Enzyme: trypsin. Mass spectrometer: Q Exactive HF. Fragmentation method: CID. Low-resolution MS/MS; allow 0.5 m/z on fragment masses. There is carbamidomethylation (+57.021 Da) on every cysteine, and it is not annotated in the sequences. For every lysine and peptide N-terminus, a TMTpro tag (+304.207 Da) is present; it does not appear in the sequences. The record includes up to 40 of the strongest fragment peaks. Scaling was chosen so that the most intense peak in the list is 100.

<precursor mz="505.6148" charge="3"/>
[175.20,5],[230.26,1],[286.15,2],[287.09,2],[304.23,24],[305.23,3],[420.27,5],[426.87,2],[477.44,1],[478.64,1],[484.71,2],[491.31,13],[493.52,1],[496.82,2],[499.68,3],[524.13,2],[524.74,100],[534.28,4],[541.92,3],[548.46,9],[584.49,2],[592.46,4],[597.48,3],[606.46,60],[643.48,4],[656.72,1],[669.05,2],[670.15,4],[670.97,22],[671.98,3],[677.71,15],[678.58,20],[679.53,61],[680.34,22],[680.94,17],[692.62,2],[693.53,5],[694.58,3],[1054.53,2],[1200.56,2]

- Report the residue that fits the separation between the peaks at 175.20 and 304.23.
  It works out to 129.03, which fits glutamate (E) (residue mass 129.04).

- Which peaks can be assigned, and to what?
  {"y1 +R": 175.20, "y2 +E": 304.23, "y4 +TE": 534.28, "y6(2+) +KE": 548.46, "b1 +D": 420.27, "b3(2+) +KE": 491.31, "b4(2+) +T": 541.92, "b5(2+) +E": 606.46, "b6(2+) +E": 670.97, "b5-H2O(2+)": 597.48, "precursor-H2O(3+)": 499.68}

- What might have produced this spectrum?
  DKETEER
Assignment confidence: 99%

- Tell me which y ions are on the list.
  y1, y2, y4 and y6.

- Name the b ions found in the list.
  b1, b3, b4, b5 and b6.

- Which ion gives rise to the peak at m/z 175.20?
  At m/z 175.20: y1, corresponding to the last residue (R), charge 1+.